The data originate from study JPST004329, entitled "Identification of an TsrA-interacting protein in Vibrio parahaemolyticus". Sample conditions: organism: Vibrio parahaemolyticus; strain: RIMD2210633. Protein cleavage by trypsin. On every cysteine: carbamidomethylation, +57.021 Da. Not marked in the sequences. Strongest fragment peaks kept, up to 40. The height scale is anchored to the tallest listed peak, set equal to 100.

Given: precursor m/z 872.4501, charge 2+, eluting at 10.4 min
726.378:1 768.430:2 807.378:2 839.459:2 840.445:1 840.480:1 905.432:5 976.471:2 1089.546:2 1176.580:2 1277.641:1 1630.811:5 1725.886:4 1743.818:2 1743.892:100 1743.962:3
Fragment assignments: 905.432 is y8, 976.471 is y9 +A, 1089.546 is y10 +L, 1176.580 is y11 +S, 1277.641 is y12 +T, 1630.811 is y15 +PQQ, 768.430 is b7, 839.459 is b8 +A, 807.378 is y15-NH3++, 1743.892 is precursor
Best match: LPQQTSLAPSSETTQR
Chance of being right: 0.90
Mods: none
Calculated mass: 1742.8799 Da
Mass error: +3.3 ppm
Intensity explained: 90%
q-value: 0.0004